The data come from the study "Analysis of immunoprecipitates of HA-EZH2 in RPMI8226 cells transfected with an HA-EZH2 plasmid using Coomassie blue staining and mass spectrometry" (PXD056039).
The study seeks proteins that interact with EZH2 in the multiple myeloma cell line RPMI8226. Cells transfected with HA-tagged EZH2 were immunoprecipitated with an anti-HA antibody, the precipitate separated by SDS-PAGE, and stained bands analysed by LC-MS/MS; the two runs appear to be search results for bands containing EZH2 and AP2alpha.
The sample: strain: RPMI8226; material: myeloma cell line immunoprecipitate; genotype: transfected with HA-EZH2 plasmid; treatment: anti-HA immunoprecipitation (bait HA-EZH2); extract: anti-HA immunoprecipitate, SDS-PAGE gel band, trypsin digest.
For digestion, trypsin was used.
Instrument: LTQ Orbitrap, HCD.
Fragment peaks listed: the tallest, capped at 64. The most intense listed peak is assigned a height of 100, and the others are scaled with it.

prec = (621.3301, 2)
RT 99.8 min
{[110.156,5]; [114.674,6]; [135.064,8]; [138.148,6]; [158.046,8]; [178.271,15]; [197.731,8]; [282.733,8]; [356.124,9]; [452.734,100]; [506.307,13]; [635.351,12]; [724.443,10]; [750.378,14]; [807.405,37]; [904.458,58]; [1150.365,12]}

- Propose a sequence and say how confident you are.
  (pyro)-QLIPGDEFALR - 99%

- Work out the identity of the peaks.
  452.734 (y8++) | 506.307 (y4) | 635.351 (y5) | 750.378 (y6) | 807.405 (y7) | 904.458 (y8)

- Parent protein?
  Insulin gene enhancer protein ISL-1 (ISL1, P61371), residues 113 to 123.

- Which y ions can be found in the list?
  y4, y5, y6, y7 and y8.